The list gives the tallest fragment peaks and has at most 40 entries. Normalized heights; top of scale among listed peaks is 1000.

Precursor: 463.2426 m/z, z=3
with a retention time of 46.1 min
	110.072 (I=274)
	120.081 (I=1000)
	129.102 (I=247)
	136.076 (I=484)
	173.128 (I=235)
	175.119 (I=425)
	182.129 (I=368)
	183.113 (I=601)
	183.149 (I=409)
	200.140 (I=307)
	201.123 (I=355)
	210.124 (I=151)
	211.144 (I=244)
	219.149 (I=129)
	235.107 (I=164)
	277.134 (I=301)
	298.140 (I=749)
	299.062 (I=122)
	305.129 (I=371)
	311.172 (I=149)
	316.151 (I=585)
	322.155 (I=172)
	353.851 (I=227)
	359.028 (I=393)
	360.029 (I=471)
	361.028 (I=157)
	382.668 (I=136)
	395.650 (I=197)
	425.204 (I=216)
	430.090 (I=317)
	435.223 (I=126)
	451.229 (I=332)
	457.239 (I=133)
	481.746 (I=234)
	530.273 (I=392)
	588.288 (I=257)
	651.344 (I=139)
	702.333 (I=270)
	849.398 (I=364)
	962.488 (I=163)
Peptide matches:
  QVTPLFNHFER, very high, 99%
Mass error: +1.1 ppm; Matched intensity: 40%; Bond coverage: 7 of 10; From protein: Aminopeptidase N (ANPEP, P79171); Species: Felis catus; Precursor neutral mass: 1386.706 Da; Residues the ladder does not order: Q1-T3, F9-E10
Annotated peaks: 110.07 Imm-H; 120.08 Imm-F; 175.12 y1; 200.14 a2; 210.12 b2-H2O; 311.17 b3-H2O; 353.85 y8^3; 425.20 y6^2; 451.23 y3; 457.24 precursor-H2O^3; 481.75 y7^2; 530.27 y8^2; 588.29 y4; 702.33 y5; 849.40 y6; 962.49 y7

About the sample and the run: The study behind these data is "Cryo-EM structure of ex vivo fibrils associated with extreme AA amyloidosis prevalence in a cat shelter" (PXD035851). The material is from Felis catus. AA amyloid fibrils were extracted post-mortem from the kidney of a domestic short hair cat that died of renal failure in a shelter with high AA amyloidosis prevalence. The fibril extract was analysed by cryo-EM for structure and by LC-MS/MS to identify the fibril protein (serum amyloid A). There is a single proteomics run and no comparison groups. Experimental condition: strain: domestic short hair; material: kidney; health: AA amyloidosis with renal failure; setting: animal shelter. The proteins had been digested by trypsin. The peptide ions were fragmented by HCD; the mass spectrometer was Q Exactive.